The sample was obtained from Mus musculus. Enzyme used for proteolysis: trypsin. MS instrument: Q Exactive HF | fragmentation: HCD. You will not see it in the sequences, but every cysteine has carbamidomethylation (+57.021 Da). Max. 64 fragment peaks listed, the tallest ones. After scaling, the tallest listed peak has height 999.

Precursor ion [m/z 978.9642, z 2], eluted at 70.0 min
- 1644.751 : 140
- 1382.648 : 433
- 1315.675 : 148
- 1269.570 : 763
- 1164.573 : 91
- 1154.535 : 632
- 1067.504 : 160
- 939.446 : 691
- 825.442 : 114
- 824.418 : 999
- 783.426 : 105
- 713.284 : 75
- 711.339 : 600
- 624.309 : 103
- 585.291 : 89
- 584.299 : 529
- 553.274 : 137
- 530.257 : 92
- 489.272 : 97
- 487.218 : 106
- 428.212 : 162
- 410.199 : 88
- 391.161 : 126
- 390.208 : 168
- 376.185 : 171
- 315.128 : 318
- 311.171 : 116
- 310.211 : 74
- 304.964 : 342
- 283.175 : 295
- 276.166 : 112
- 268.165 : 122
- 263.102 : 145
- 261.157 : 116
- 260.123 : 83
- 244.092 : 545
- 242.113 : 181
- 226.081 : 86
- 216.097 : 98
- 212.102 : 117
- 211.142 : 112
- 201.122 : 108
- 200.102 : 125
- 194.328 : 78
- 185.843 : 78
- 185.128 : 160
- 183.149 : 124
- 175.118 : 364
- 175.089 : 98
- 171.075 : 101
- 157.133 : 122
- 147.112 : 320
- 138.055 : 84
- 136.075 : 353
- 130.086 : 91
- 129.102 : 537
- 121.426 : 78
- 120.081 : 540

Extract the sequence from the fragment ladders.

The precursor's neutral mass is 1955.914 Da, given m/z 978.9642 and charge 2+.

y ladder from the C-terminus, baseline water + proton = 19.018:
y1 175.118: +156.100 = R
y2 276.166: +101.048 = T
y3 390.208: +114.042 = N
y4 553.274: +163.066 = Y
y5 624.309: +71.035 = A
y6 711.339: +87.030 = S
y7 824.418: +113.079 = L/I
y8 939.446: +115.028 = possibly D
y9 1067.504: +128.058 = Q
y10 1154.535: +87.031 = S
y11 1269.570: +115.035 = D
y12 1382.648: +113.078 = L/I
y14 1644.751: +262.103 = a gap that may be D + F (this step gives no order)
Last y ion to whole peptide (MH+): 312.17 = residues left unassigned

The b ladder begins at 1.007 (a proton) and is read from the N-terminus:
b2 185.128: +184.121 = a gap that may be A + L/I (this step gives no order)
b4 428.212: +243.084 = a gap that may be D + Q, or E + N, or G + W (this step gives no order)

From b 185.128, y 1644.751 and the neutral mass: 128.05 = Q
From b 428.212, y 1644.751 and the neutral mass: 115.03 = D
From b 428.212, y 1382.648 and the neutral mass: 147.07 = F

Putting the steps together: (184.121 Da)QDFLDSQ(115.028 Da)LSAYNTR. This is not a full sequence. I and L are not distinguished.

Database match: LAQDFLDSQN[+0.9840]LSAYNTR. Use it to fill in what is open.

Gap 184.121 -> LA (184.121)
Gap 115.028 -> N[+0.9840] (115.027)
The peptide's calculated mass is 1955.922 Da.

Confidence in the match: secure
Peak identities: imm(F) at 120.081, imm(Y) at 136.075, a2 at 157.133, y1 at 175.118, b2 at 185.128, int(AQ) at 200.102, int(LS) at 201.122, int(SQ) at 216.097, int(QD) at 244.092, int(FL) at 261.157, int(DF) at 263.102, y2 at 276.166, int(AQD) at 315.128, int(DFL) at 376.185, y3 at 390.208, int(QDF) at 391.161, b4-H2O at 410.199, b4 at 428.212, y4 at 553.274, y5 at 624.309, y6 at 711.339, y7 at 824.418, y8 at 939.446, y9 at 1067.504, y10 at 1154.535, y11 at 1269.570, y12 at 1382.648, y14 at 1644.751